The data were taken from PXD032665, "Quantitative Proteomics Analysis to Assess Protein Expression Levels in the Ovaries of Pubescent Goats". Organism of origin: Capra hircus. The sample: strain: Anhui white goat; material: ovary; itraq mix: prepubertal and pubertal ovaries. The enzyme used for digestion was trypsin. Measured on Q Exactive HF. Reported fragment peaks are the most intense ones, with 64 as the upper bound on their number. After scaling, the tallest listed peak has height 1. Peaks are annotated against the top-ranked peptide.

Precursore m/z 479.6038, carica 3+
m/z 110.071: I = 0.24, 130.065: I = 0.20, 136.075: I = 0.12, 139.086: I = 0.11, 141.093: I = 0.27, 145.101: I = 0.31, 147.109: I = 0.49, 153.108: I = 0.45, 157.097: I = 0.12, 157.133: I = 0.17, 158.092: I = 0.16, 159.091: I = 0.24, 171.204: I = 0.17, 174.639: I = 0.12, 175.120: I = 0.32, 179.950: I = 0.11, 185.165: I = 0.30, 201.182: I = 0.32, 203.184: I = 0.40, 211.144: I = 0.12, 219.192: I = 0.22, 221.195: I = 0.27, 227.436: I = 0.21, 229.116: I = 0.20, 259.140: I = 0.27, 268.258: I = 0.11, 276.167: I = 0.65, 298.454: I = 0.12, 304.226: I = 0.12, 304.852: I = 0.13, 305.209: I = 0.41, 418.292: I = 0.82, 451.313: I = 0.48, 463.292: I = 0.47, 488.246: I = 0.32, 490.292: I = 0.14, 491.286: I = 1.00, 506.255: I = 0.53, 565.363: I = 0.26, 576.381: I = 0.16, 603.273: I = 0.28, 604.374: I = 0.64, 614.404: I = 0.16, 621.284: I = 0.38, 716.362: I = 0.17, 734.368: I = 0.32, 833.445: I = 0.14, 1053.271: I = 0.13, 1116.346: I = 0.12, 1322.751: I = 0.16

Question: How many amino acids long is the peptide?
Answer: Length: 9 residues.

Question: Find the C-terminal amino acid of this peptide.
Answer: Arginine, R.

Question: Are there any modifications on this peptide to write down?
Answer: Yes (an iTRAQ 8-plex tag on the N-terminus).

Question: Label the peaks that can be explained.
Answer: 175.120 is y1+ +R, 276.167 is y2+ +T, 506.255 is y4+ +TE, 621.284 is y5+ +D, 734.368 is y6+ +L, 833.445 is y7+ +V, 491.286 is b1+ +(+304.21)-W, 604.374 is b2+ +L, 158.092 is y1-NH3+, 259.140 is y2-NH3+, 488.246 is y4-H2O+, 603.273 is y5-H2O+, 716.362 is y6-H2O+, 463.292 is a1+, 576.381 is a2+, 229.116 is int LD, 159.091 is imm(W)

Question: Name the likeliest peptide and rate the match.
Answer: (+304.21)-WLVLDTETR
Chance of being right: 99%

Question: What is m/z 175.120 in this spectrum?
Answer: The identity of the m/z 175.120 peak is y1+: the last residue (R), charge 1+.

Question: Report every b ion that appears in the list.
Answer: b1 and b2.

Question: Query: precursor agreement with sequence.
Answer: By calculation the m/z is 479.6065, which means an error of -5.7 ppm.

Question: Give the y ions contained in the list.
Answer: y1, y2, y4, y5, y6 and y7.